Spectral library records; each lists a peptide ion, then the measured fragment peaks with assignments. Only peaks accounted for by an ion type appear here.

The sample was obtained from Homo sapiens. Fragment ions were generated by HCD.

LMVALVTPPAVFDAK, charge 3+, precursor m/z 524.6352
(120.081 100.0%) F immonium
(747.406 64.1%) y7
(422.732 61.1%) y8^2
(218.151 48.2%) y2
(129.103 46.6%) y1-H2O
(147.113 42.6%) y1
(844.455 38.5%) y8
(627.311 37.5%) int. PPAVFD
(217.137 36.1%) a2
(245.132 30.7%) b2
(130.086 27.7%) y1-NH3
(201.123 25.1%) y2-NH3
(200.139 25.1%) y2-H2O
(284.197 23.4%) int. VAL
(415.234 22.9%) b4
(480.245 19.7%) y4
(650.349 10.5%) y6
(528.321 8.5%) b5
(302.155 7.9%) int. MVA
(374.206 7.5%) y7^2
(365.219 6.4%) int. PPAV
(945.509 6.2%) y9
Reliability: near certain, 99%

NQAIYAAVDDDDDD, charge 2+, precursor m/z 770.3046
(314.145 100.0%) b3
(243.109 68.3%) b2
(346.087 57.0%) y3-H2O
(231.061 56.2%) y2-H2O
(461.115 48.0%) y4-H2O
(576.141 31.7%) y5-H2O
(427.229 29.0%) b4
(249.071 25.6%) y2
(136.076 18.6%) Y immonium
(732.371 14.1%) b7
(709.181 13.6%) y6
(306.144 13.2%) int. YAA
(297.119 11.9%) b3-NH3
(715.341 10.9%) b7-NH3
(661.335 10.3%) b6
(226.082 10.3%) b2-NH3
(691.167 10.2%) y6-H2O
(364.098 9.1%) y3
(808.248 8.9%) y7
(134.045 8.4%) y1
(790.232 7.4%) y7-H2O
(644.308 7.3%) b6-NH3
(445.158 7.3%) int. VDDD
(831.437 6.7%) b8
(419.229 6.6%) int. AIYA
(235.107 6.4%) int. YA
(215.102 6.3%) int. VD
(348.192 5.6%) int. AIY
(590.293 5.6%) b5
(814.408 5.3%) b8-NH3
(879.282 5.3%) y8
Reliability: near certain, 99%